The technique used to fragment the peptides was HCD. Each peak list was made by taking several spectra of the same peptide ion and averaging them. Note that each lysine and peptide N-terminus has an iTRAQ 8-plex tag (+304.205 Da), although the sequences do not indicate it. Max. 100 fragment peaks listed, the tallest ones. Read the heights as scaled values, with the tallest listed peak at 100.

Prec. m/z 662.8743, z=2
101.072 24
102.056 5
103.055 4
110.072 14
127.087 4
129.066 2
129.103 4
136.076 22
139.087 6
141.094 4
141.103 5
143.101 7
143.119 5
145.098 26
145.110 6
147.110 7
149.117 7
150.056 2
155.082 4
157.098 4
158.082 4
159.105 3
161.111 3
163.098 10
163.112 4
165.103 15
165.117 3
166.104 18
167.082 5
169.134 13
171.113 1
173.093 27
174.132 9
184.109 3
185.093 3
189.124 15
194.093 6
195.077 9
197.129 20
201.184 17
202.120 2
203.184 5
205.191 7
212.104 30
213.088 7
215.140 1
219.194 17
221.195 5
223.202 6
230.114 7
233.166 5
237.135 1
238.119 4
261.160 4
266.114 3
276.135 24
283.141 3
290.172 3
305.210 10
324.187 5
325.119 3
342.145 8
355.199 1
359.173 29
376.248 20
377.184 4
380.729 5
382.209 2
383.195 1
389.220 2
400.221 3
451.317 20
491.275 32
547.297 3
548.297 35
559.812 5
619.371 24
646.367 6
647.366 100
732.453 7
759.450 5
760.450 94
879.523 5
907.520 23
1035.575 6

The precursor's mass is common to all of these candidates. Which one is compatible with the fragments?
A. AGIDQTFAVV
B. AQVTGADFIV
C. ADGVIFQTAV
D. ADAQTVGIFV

Candidate C.

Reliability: 99%
Fragment matches: 189.124 y2, 290.172 y3, 376.248 b1, 491.275 b2, 548.297 b3, 647.366 b4, 760.450 b5, 907.520 b6, 1035.575 b7, 171.113 y2-18, 400.221 y4-18, 759.450 y7-18, 619.371 a4, 732.453 a5, 879.523 a6, 359.173 internal FQT-18, 377.184 internal FQT, 389.220 internal IFQ, 101.072 Q immonium, 305.210 cleaved tag